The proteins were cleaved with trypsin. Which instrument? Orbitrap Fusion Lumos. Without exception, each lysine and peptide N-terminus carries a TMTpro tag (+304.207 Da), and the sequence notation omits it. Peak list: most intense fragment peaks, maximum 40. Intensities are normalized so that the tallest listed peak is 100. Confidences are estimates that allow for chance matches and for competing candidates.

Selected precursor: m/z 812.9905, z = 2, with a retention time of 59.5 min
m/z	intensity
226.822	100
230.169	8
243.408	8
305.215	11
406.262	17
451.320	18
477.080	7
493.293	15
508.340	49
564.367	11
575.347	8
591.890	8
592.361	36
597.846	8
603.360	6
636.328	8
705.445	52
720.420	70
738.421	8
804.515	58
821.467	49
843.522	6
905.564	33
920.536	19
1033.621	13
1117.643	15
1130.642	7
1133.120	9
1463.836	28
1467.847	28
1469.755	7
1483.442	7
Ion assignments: 305.215: cleaved tag, 406.262: b1, 451.320: y1, 493.293: b2, 508.340: y2, 564.367: a3, 592.361: b3, 705.445: b4, 720.420: y4, 804.515: b5, 821.467: y5, 905.564: b6, 920.536: y6, 1033.621: y7, 1117.643: b8
ID: TSVLVTPDGK
Probability correct: 0.99
PTMs: only the fixed ones
Chemical formula: C60[13C]14H127N13[15N]4O22
Monoisotopic mass: 1623.9693 Da
Bonds covered: 8 of 9
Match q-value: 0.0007
From protein: Isocitrate dehydrogenase [NADP] (icdA, Q6MH39)
Organism: Bdellovibrio bacteriovorus
Neutral mass: 1623.966 Da
Specificity: one end was not made by the enzyme